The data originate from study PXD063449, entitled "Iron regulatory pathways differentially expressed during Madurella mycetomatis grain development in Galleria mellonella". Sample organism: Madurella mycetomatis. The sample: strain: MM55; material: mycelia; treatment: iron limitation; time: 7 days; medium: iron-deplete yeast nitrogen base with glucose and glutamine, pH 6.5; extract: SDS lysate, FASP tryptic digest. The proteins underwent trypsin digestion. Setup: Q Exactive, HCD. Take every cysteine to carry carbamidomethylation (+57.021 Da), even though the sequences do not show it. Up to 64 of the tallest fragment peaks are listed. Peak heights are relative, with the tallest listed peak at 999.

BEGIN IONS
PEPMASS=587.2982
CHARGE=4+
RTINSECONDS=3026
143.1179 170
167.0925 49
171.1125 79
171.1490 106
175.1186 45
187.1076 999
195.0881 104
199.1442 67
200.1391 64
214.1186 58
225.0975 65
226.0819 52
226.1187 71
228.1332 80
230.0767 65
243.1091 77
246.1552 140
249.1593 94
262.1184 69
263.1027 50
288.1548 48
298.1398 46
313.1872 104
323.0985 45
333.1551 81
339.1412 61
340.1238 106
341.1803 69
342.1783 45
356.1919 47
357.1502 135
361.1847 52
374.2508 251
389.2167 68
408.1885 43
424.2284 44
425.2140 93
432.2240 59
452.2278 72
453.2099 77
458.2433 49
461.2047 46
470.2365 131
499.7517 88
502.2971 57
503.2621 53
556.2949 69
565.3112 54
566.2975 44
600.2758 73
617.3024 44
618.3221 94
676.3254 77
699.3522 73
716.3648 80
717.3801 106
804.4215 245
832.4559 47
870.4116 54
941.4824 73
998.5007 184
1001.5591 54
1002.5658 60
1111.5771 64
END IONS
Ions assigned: 374.2508: y3 +ARK, 618.3221: y5 +ED, 717.3801: y6 +V, 804.4215: y7 +S, 941.4824: y8 +H, 998.5007: y9 +G, 499.7517: y9^2, 1111.5771: y10 +I, 556.2949: y10^2, 243.1091: b2 +QN, 357.1502: b3 +N, 470.2365: b4 +I, 225.0975: b2-18, 226.0819: b2-17, 339.1412: b3-18, 340.1238: b3-17, 452.2278: b4-18, 453.2099: b4-17, 565.3112: b5-18, 566.2975: b5-17, 342.1783: int NNI
Proposed peptide: QNNILFDNIYIGHSVEDARK [good, 90%]
PTMs: none
Formula: C103H160N30O33
Calculated mass: 2345.1764 Da
Precursor error: -5.4 ppm
Observed mass: 2345.164 Da
Peptide ends: one end was not made by the enzyme